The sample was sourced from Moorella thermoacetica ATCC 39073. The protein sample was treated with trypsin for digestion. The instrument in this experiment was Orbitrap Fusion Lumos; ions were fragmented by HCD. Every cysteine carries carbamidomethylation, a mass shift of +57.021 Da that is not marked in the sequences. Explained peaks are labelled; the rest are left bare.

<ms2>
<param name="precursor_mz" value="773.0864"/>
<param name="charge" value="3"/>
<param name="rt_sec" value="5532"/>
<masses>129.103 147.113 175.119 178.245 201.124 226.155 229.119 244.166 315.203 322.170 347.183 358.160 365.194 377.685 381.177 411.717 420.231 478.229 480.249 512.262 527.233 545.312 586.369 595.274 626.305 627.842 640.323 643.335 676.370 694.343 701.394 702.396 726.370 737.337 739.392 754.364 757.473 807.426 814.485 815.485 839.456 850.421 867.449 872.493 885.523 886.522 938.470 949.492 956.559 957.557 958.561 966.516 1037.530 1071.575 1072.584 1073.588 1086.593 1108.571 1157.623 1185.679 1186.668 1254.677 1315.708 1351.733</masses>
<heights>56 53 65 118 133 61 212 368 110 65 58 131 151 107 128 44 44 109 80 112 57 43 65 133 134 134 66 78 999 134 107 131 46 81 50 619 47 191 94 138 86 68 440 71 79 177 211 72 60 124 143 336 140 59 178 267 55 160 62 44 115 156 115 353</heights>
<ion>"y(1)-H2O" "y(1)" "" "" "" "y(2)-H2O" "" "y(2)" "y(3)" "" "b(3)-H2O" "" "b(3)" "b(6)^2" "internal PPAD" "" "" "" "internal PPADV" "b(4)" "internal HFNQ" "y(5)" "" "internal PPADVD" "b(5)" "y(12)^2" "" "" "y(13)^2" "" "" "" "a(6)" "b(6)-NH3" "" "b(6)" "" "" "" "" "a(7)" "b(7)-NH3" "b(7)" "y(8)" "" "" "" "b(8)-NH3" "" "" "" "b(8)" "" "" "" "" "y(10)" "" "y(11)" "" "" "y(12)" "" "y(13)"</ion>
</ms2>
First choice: NIHFNQIVPPADVDVIMVAPK
Posterior probability: 0.99
Elemental formula: C106H169N27O29S
Precursor mass error: +3.2 ppm
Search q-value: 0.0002
Observed mass: 2316.237 Da
Cleavage: one end was not made by the enzyme